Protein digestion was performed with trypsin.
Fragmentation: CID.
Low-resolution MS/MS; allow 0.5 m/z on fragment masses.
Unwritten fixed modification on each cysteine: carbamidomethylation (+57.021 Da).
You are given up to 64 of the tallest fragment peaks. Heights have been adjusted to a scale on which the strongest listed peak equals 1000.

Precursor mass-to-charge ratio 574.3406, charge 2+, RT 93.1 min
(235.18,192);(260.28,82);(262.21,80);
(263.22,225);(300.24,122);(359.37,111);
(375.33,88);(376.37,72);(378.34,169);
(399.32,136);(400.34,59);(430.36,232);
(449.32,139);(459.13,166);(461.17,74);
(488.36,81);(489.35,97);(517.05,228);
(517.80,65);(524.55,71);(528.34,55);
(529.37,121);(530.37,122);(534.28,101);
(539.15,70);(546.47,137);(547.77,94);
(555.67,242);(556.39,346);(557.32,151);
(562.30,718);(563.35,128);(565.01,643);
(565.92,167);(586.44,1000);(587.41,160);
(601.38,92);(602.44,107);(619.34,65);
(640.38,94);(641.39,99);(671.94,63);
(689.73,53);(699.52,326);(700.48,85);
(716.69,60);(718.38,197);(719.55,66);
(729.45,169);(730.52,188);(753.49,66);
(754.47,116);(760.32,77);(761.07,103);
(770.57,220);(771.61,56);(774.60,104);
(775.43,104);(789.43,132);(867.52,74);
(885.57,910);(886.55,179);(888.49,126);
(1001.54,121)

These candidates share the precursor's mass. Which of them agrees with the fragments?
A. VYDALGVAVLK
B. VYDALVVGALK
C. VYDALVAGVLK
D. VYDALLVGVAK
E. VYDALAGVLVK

Answer: A
In terms of matched b and y ions, the counts are 18 for A, 13 for B, 14 for C, 11 for D and 12 for E.

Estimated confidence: 99%
Peak identities: 235.18 a2; 260.28 y2; 263.22 b2; 359.37 y3; 378.34 b3; 430.36 y4; 449.32 b4; 529.37 y5; 562.30 b5; 563.35 b5 13C; 565.01 precursor-H2O++; 586.44 y6; 587.41 y6 13C; 601.38 b6-H2O; 619.34 b6; 699.52 y7; 700.48 y7 13C; 718.38 b7; 719.55 b7 13C; 753.49 y8-NH3; 770.57 y8; 771.61 y8 13C; 789.43 b8; 867.52 y9-H2O; 885.57 y9; 886.55 y9 13C; 888.49 b9; 1001.54 b10